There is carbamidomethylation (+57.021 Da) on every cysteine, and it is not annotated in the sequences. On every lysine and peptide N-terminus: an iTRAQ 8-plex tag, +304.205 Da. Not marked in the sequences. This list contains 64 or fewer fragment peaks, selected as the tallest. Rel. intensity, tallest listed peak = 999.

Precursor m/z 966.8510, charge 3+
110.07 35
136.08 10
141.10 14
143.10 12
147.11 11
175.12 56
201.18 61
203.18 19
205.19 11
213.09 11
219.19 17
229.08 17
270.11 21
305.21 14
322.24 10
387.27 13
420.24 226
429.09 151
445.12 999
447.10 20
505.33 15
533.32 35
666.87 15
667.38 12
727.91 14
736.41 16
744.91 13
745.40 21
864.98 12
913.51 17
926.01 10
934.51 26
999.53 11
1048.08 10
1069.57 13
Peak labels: 175.12 is y1 +R, 387.27 is y3 +VL, 666.87 is y10++, 744.91 is y11++ +R, 420.24 is b1 +D, 533.32 is b2 +L, 745.40 is b4 +PD, 736.41 is y11-NH3++, 934.51 is y15-NH3++, 505.33 is a2, 270.11 is int PDG, 136.08 is Y immonium, 305.21 is intact tag
Proposed sequence: DLPDGPDAPIDRQQYLRQEVLR, highly likely, 90%
Chemical formula: C119[13C]7H204N37[15N]O40 | Theoretical neutral mass: 2897.5302 Da | Precursor mass error: +0.3 ppm | Cleavages seen: 7 of 21 | Protein: Synaptosomal-associated protein 29 (Snap29, F7FPA1) | Protein positions: 30-51 | Stretches of unproven order: P3-D4, G5-D11, Q13-E19, V20-L21

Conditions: Sample from Rattus rattus. Sample details: material: INS-1E insulinoma cells; strain: INS-1E. The proteins were cleaved with trypsin. Acquired on LTQ Orbitrap Velos with HCD.